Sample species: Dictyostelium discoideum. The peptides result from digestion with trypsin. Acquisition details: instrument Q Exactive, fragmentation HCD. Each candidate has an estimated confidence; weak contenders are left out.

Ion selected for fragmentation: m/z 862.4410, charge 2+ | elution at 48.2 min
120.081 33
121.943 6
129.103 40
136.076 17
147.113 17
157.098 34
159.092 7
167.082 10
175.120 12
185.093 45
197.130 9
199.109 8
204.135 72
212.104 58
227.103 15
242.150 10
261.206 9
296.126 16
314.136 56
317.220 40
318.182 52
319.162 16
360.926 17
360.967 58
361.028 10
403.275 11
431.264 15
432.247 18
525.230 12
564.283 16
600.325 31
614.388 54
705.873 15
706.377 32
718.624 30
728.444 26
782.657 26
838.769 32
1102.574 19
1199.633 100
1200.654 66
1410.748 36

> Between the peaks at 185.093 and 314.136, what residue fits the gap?
The step is 129.043; glutamate (E) has residue mass 129.043 and matches it.

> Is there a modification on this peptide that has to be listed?
None to report.

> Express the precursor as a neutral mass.
By the relation M = (m/z − 1.00728) × 2, M is 1722.867 Da.

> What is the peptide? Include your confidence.
SPEPNPSTWNPSIIGK
ID confidence: confident
Next best: -

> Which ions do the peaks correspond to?
129.103 is y1-H2O | 147.113 is y1 | 157.098 is a2 | 159.092 is Imm-W | 167.082 is b2-H2O | 185.093 is b2 | 199.109 is int. PE-CO | 204.135 is y2 | 212.104 is int. PN | 227.103 is int. PE | 296.126 is b3-H2O | 314.136 is b3 | 317.220 is y3 | 525.230 is b5 | 600.325 is y11(2+) | 614.388 is y6 | 705.873 is y13(2+) | 1199.633 is y11 | 1410.748 is y13